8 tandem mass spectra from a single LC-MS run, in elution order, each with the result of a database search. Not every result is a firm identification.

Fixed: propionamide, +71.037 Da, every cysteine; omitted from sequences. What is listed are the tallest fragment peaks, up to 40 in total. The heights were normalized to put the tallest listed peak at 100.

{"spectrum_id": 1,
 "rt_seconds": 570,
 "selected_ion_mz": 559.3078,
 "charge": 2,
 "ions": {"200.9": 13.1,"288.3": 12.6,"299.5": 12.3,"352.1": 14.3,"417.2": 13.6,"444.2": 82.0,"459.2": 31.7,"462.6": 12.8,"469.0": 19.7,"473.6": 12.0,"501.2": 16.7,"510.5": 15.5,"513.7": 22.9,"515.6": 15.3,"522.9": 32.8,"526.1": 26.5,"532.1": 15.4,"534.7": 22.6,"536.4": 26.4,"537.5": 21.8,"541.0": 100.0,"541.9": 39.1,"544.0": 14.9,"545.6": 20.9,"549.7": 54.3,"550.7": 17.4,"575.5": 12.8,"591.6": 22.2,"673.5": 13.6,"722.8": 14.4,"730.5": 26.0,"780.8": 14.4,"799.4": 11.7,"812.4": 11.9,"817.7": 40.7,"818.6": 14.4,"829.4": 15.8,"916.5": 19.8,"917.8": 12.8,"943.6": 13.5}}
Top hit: AEVSGKQELR picked at isotope +1 - near certain, 99%
Calculated mass: 1115.5935 Da
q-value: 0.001
Annotation:
200.9: b(2)
288.3: y(2)
417.2: y(3)
444.2: b(5)
459.2: y(8)^2
549.7: precursor-H2O^2
673.5: y(5)
730.5: y(6)
799.4: y(7)-H2O
812.4: b(8)-NH3
817.7: y(7)
818.6: y(7)+i
829.4: b(8)
916.5: y(8)

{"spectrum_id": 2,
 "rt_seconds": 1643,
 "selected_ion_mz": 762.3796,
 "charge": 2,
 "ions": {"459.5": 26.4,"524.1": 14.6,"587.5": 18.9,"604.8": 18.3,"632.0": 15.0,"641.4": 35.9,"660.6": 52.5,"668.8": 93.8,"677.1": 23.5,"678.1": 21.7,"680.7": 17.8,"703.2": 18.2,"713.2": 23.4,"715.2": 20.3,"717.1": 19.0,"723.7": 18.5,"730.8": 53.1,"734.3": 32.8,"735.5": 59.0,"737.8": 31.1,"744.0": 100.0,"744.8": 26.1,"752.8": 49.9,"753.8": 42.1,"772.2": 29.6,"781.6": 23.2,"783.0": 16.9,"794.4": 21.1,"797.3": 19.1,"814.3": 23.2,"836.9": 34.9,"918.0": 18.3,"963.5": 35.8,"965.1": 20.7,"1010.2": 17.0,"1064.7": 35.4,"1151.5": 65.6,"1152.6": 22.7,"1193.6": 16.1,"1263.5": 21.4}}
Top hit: SVGQSTTFQQGQVR picked at isotope +1 - near certain, 98%
Calculated mass: 1521.7536 Da
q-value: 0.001
Annotation:
459.5: y(4) or b(5)
587.5: y(5)
752.8: precursor-H2O^2
963.5: y(8)
1064.7: y(9)
1151.5: y(10)
1152.6: y(10)+i

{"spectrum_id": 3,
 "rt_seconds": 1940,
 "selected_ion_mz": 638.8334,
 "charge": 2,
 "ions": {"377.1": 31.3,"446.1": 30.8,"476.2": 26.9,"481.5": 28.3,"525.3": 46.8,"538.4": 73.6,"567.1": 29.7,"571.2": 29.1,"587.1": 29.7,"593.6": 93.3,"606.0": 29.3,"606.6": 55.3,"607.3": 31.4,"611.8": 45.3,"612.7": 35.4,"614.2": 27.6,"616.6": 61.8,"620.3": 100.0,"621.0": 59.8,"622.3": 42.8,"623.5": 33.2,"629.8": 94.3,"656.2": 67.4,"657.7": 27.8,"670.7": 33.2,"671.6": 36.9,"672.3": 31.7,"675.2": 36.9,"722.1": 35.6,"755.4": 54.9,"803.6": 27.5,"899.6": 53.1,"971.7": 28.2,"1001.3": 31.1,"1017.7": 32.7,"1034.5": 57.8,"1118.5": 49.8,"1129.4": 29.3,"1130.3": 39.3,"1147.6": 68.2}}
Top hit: KLMEGEDAAAIK picked at isotope +1 - toss-up, 50%; EIRREPEGYK - long shot, 10%; something else - toss-up, 40%
More than one sequence is compatible with the scan.
Annotation (best match):
571.2: y(6)-NH3
803.6: b(7)
1034.5: y(10)
1129.4: b(11)
1147.6: y(11)

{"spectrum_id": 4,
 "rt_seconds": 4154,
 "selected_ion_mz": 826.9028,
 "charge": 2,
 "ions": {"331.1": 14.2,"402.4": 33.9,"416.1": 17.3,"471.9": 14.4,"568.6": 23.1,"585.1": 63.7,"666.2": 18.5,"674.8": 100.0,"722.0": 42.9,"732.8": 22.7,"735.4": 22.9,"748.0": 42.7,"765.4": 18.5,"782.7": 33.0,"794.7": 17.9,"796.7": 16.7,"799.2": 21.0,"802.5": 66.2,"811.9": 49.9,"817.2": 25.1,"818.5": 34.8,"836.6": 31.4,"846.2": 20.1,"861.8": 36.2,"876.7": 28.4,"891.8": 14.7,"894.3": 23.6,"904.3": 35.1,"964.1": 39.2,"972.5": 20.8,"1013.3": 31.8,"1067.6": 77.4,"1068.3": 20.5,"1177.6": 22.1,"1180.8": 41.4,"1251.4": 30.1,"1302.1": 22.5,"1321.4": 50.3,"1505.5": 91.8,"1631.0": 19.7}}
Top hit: TSDPAIYAGGDCVAIK picked at isotope +1 - near certain, 99%
Calculated mass: 1650.7923 Da
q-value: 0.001
Annotation:
331.1: y(3)
471.9: b(5)
585.1: b(6)
674.8: y(13)^2
732.8: y(14)^2
748.0: b(7)
817.2: precursor-H2O^2
904.3: y(9)
1067.6: y(10)
1180.8: y(11)
1251.4: y(12)
1321.4: b(13)
1505.5: b(15)

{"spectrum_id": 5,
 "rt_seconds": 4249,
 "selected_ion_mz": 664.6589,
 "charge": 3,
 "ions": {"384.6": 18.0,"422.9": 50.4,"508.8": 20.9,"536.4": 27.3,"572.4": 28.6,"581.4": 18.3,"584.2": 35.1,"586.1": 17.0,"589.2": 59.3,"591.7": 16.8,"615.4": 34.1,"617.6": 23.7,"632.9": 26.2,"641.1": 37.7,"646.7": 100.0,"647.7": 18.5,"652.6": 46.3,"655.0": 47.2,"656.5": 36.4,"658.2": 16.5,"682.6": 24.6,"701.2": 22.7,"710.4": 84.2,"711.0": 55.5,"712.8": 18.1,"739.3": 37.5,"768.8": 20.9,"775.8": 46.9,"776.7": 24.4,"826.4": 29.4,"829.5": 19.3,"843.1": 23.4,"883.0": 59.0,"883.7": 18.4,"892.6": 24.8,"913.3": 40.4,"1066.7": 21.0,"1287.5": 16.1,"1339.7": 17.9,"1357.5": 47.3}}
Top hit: QPLTMDACEEDAKGAVLK picked at isotope +2 - very likely, 90%
Calculated mass: 1988.9547 Da
Annotation:
589.2: y(16)^3
615.4: y(6)
617.6: y(11)^2
652.6: b(11)^2 or y(12)^2
658.2: precursor-H2O^3
710.4: y(13)^2
739.3: b(7)-H2O
775.8: y(14)^2
826.4: y(15)^2
883.0: y(16)^2
913.3: b(8)-H2O or b(17)-H2O^2
1287.5: b(11)-NH3 or y(12)-NH3

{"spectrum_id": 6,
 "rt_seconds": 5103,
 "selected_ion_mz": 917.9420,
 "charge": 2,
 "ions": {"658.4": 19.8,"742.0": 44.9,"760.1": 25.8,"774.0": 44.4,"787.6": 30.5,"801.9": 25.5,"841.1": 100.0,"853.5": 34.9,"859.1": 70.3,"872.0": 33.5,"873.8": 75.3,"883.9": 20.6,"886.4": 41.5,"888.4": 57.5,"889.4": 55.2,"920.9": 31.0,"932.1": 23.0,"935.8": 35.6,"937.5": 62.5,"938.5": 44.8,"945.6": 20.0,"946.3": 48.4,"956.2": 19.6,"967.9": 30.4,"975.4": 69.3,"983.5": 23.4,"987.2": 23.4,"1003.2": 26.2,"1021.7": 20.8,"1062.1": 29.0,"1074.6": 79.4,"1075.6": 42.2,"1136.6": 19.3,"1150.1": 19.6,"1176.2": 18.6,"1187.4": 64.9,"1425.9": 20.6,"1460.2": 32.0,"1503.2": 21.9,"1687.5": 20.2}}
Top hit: EGSEMLIVSDDPSVVEK picked at isotope +1 - very likely, 90%
Calculated mass: 1832.8714 Da
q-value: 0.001
Annotation:
658.4: y(6)
760.1: b(7)
859.1: b(8)
888.4: y(8)
946.3: b(9)
975.4: y(9)
1074.6: y(10)
1075.6: y(10)+i
1176.2: b(11)
1187.4: y(11)
1687.5: b(16)

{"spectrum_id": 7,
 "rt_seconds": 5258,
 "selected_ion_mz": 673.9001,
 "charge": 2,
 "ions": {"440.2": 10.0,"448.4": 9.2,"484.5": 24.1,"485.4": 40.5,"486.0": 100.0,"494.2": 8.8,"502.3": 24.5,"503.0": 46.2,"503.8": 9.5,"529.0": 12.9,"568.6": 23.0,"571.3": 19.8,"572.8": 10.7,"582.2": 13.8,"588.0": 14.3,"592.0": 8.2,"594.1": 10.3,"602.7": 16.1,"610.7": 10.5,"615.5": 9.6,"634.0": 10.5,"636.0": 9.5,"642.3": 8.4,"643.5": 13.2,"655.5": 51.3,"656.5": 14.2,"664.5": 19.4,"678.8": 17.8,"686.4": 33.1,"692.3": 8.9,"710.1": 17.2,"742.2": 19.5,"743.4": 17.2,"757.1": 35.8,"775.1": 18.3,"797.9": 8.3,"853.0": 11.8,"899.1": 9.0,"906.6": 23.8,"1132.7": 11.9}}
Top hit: VNILYTAPTVVR picked at isotope +1 - likely, 75%; something else - long shot, 25%
Annotation:
440.2: b(4)
571.3: y(5)
642.3: y(6)
664.5: precursor-H2O^2
686.4: b(6)-H2O
906.6: y(8)
1132.7: y(10)

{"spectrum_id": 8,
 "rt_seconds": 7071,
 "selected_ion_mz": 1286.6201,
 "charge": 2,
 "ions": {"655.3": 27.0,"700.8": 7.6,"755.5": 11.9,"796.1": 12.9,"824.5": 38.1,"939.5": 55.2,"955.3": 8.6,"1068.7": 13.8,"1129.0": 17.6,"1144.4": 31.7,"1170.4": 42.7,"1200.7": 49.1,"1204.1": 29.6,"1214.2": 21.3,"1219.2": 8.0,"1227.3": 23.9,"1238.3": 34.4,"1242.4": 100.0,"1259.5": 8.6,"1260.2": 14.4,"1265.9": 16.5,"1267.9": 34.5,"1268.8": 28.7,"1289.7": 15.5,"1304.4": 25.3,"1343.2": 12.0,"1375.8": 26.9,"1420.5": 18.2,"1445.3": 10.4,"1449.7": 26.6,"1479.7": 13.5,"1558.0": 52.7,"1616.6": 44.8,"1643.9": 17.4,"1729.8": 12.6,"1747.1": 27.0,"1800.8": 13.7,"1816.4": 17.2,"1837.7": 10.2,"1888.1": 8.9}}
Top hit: SGAVAQGLSAINTYLGENSADDYVR picked at isotope +1 - near certain, 99%
Calculated mass: 2570.2249 Da
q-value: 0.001
Annotation:
824.5: b(10)-H2O
939.5: y(8)
955.3: b(11)
1129.0: y(21)^2
1170.4: b(13)
1214.2: y(23)^2
1238.3: y(11)
1242.4: y(24)^2
1616.6: y(14)
1729.8: y(15)
1800.8: y(16)

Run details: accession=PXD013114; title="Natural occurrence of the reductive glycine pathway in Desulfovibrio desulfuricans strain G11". The sample was taken from Desulfovibrio falkowii. Recorded for this sample: strain: G11 (DSM 7057); material: cells; medium: heterotrophic (acetate/H2/CO2/sulphate); time: late exponential phase. Protein cleavage by trypsin. Tandem mass spectra were obtained on LTQ Orbitrap by means of CID fragmentation. Fragments were measured at unit resolution, so match them within 0.5 m/z.